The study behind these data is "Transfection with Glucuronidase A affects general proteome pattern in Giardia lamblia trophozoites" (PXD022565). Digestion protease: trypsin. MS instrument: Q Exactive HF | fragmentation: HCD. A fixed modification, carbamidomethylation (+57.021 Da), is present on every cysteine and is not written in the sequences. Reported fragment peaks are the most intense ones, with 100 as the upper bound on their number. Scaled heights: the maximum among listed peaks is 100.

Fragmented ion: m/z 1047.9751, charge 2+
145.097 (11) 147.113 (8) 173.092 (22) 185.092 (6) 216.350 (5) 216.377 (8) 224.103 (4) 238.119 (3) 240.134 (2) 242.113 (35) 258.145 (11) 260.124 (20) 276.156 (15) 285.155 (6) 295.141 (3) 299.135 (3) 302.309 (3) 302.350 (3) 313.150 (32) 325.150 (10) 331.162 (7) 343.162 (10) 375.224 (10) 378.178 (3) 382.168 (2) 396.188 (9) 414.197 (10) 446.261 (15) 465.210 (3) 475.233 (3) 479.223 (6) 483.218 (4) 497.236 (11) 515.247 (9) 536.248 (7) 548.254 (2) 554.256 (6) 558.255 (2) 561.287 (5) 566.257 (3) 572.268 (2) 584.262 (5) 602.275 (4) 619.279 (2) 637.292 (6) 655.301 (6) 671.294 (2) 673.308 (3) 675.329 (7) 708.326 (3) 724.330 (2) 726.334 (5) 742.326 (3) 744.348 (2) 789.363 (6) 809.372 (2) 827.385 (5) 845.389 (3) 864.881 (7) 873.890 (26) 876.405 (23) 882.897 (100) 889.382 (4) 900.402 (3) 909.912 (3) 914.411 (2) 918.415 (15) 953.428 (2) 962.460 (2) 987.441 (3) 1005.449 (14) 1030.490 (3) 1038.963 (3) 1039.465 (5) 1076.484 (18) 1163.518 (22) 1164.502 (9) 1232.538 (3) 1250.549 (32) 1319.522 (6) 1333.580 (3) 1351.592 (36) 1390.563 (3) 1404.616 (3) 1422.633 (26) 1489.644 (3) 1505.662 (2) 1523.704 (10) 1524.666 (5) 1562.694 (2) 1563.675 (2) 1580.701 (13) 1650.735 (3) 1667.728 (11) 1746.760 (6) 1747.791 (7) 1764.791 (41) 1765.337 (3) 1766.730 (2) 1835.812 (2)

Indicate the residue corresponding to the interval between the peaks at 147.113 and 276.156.
Spacing 129.043 -> glutamate (E), residue mass 129.043.

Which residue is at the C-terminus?
Lysine [K].

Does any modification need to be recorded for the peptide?
No.

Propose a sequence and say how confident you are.
TASAPSGTATSSAESNNDAVEK
Match probability: 99%

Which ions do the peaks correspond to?
a2 145.097 | y1 147.113 | b2 173.092 | int. PS 185.092 | b3-H2O 242.113 | y2-H2O 258.145 | b3 260.124 | y2 276.156 | b4-H2O 313.150 | b4 331.162 | int. SAPS 343.162 | y3 375.224 | int. PSGTA 414.197 | y4 446.261 | b6-H2O 497.236 | b6 515.247 | b7-H2O 554.256 | y5 561.287 | b7 572.268 | b8-H2O 655.301 | y6 675.329 | b9 744.348 | b10-H2O 827.385 | y18-H2O²⁺ 873.890 | y8 876.405 | y18²⁺ 882.897 | y19²⁺ 918.415 | y9-H2O 987.441 | y9 1005.449 | prec-H2O²⁺ 1038.963 | prec-NH3²⁺ 1039.465 | y10 1076.484 | y11 1163.518 | y12-H2O 1232.538 | y12 1250.549 | y13-H2O 1333.580 | y13 1351.592 | y14-H2O 1404.616 | y14 1422.633 | y15-H2O 1505.662 | y16-H2O 1562.694 | y16-NH3 1563.675 | y16 1580.701 | y17 1667.728 | y18 1764.791 | y19 1835.812

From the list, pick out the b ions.
b2, b3, b4, b6, b7 and b9.

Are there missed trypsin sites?
No, none.

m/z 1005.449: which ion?
The ion observed at m/z 1005.449 is y9. It represents the last 9 residues (ESNNDAVEK), charge 1+.

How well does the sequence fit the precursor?
A theoretical m/z of 1047.9747 puts the error at +0.4 ppm.